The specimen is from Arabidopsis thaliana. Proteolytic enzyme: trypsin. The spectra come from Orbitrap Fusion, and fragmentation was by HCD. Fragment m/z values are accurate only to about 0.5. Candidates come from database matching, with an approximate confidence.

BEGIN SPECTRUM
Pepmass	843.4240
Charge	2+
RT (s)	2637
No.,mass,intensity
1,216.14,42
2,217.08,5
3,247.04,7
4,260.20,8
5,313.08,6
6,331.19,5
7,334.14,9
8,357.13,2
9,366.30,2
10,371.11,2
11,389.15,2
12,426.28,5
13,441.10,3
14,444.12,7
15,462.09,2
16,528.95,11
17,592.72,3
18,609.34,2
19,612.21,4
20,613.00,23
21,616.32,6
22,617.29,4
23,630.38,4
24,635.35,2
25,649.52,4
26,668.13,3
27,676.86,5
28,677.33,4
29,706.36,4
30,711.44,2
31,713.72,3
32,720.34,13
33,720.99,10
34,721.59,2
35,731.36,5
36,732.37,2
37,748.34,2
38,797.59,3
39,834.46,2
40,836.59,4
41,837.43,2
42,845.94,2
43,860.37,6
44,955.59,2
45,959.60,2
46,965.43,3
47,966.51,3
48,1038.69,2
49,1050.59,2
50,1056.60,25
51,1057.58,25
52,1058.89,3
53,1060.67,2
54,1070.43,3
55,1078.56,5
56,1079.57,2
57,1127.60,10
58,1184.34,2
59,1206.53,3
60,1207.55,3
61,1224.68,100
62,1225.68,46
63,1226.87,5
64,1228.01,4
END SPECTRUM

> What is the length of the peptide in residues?
15 residues.

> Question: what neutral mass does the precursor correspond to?
1684.833 Da, which is the difference m/z − 1.00728 multiplied by 2.

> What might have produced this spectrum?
{"MDSKPAPVEDNLELK": "near certain"}

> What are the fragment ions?
b2	247.04
y2	260.20
b3	334.14
y3	389.15
b4-18	444.12
b4	462.09
y9^2+	528.95
b6-18	612.21
y11^2+	613.00
y5	616.32
b6	630.38
y12^2+	676.86
y13^2+	720.34
y6	731.36
y6 iso1	732.37
y7	860.37
y8	959.60
y9	1056.60
b10	1070.43
y10	1127.60
y11-17	1207.55
y11	1224.68
y11 iso1	1225.68

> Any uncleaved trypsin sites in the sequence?
None present.

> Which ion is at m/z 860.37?
For m/z 860.37, the assignment is y7: the last 7 residues (EDNLELK), charge 1+.

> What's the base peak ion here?
mz=1224.68; ion=y11; description=the last 11 residues (PAPVEDNLELK), charge 1+